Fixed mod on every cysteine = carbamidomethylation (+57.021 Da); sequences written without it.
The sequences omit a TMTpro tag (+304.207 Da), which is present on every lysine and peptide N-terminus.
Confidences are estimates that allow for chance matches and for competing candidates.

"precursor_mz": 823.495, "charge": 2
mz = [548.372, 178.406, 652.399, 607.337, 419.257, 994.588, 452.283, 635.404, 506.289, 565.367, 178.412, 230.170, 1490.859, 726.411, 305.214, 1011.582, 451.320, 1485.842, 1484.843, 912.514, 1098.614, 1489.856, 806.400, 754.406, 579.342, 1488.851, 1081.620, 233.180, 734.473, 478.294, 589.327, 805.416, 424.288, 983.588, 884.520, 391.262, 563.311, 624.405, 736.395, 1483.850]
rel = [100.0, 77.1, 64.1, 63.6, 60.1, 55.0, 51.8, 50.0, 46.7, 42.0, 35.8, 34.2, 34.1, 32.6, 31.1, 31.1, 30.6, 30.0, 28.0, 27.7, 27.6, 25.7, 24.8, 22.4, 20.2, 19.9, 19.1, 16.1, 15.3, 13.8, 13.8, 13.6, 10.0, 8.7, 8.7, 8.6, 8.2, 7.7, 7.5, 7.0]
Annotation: {"y2+": 548.372, "b3+": 652.399, "y6+": 994.588, "b1+": 452.283, "y3+": 635.404, "b2+": 565.367, "cleaved tag": 305.214, "b6+": 1011.582, "y1+": 451.320, "b5+": 912.514, "b7+": 1098.614, "y7+": 1081.620, "y4+": 734.473, "a1+": 424.288, "a6+": 983.588, "a5+": 884.520, "a3+": 624.405}
Interpretation: FLSPYVSPK
Certainty: 99%
Formula: C67[13C]14H126N12[15N]4O19 | Monoisotopic mass: 1644.9736 Da | Matched intensity: 47% | Backbone bonds with an ion: 7 of 8 | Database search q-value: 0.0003 | Protein match: Transferrin receptor protein 1 (TFRC, P02786) | Location: 685-693 | Protein's organism: Homo sapiens | Peptide ends: one end was not made by the enzyme

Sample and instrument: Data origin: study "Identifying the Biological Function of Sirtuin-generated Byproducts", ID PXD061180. The sample material stems from Homo sapiens. Experimental condition: strain: HCT116; material: cell lysate; extract: soluble fraction after 48-58 °C heat gradient; multiplexed treatments: water control, O-acetyl-ADP-ribose, ADP-ribose, nicotinamide, NAD, AMP (1 mM each). Digestion protease: trypsin. Instrument = Orbitrap Fusion Lumos; fragmentation = HCD.